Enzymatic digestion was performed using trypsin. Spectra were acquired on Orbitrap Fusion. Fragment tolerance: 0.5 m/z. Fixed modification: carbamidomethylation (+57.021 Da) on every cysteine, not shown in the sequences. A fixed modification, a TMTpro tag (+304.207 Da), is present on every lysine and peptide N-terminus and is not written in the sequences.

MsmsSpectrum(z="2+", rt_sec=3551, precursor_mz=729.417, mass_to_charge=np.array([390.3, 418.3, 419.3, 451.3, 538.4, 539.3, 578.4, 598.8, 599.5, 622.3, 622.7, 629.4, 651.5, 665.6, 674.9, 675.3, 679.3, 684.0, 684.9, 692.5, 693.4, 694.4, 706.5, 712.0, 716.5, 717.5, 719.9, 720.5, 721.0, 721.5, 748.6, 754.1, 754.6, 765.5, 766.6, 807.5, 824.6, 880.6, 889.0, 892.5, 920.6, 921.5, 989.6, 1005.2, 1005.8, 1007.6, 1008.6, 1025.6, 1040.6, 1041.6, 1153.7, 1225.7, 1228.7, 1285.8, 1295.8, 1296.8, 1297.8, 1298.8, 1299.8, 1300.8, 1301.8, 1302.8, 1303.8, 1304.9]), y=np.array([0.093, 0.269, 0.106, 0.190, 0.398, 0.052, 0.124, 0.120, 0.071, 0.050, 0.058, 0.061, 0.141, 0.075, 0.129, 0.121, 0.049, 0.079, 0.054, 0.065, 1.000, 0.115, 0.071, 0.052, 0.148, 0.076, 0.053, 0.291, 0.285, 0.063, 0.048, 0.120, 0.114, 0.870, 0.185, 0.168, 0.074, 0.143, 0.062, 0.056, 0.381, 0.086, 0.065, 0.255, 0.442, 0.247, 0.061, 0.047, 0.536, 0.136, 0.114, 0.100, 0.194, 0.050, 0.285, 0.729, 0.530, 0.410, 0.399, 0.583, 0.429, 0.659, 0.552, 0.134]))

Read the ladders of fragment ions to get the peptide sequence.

For the precursor at m/z 729.417 in charge state 2+, the neutral mass is 1456.819 Da.

With water plus a proton (19.018) as the starting point, the y ladder from the C-terminus reads:
y1 451.3: +432.3 = K(+304.21)
y2 538.4: +87.1 = S
y3 651.5: +113.1 = L/I
y4 765.5: +114.0 = N
y5 880.6: +115.1 = D
y6 1040.6: +160.0 = C(+57.02)
What is left from the last y ion to MH+: 417.2 = L/I with the terminal +304.21

b ions: N-terminus first, starting mass one proton (1.007):
b1 418.3: +417.3 = L/I with the terminal +304.21
b2 578.4: +160.1 = C(+57.02)
b3 693.4: +115.0 = D
b4 807.5: +114.1 = N
b5 920.6: +113.1 = L/I
b6 1007.6: +87.0 = S
Last b -> MH+ - H2O (whole peptide): 432.2 = K(+304.21)

The match is the peptide LCDNLSK. Its calculated mass is 1456.820 Da. Caveat: nothing in these steps tells L from I.

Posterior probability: 99%
Interpreted peaks: a_1 at 390.3, b_1 at 418.3, b_1 isotope at 419.3, y_1 at 451.3, y_2 at 538.4, y_2 isotope at 539.3, b_2 at 578.4, y_3 at 651.5, b_3-H2O at 675.3, b_3 at 693.4, b_3 isotope at 694.4, p-H2O++ at 720.5, y_4-NH3 at 748.6, y_4 at 765.5, y_4 isotope at 766.6, b_4 at 807.5, y_5 at 880.6, a_5 at 892.5, b_5 at 920.6, b_5 isotope at 921.5, b_6-H2O at 989.6, b_6 at 1007.6, b_6 isotope at 1008.6, y_6 at 1040.6, y_6 isotope at 1041.6